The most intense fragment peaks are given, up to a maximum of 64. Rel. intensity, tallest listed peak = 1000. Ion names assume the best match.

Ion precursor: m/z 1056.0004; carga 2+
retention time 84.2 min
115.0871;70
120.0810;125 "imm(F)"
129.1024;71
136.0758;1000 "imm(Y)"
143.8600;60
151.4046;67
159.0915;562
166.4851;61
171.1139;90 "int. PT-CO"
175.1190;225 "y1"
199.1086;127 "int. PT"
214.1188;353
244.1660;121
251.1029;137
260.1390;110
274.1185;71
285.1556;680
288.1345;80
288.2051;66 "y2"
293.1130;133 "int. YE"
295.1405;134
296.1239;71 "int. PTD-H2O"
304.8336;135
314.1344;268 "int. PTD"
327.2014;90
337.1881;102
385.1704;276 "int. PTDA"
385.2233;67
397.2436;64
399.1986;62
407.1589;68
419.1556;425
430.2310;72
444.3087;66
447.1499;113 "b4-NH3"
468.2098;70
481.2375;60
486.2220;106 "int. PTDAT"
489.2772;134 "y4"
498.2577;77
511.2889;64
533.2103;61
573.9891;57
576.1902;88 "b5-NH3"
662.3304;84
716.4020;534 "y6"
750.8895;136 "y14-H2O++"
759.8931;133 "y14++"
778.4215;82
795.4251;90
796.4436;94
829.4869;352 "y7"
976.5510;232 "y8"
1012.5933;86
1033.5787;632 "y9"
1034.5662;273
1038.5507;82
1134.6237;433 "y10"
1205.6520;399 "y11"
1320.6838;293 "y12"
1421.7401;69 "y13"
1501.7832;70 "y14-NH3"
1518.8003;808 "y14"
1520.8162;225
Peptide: QGDYEPTDATGFININSLR
Match probability: 90%
Formula: C91H139N25O33 | Calculated mass: 2109.9967 Da | Protein match: Argininosuccinate synthase (ASS1, P00966) | Location: 380-398 | Species: Homo sapiens | Neutral mass: 2109.986 Da

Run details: Taxon: Homo sapiens. The sample: material: liver tissue; method: LC-MS/MS, Q Exactive HF. Precursors were fragmented using HCD.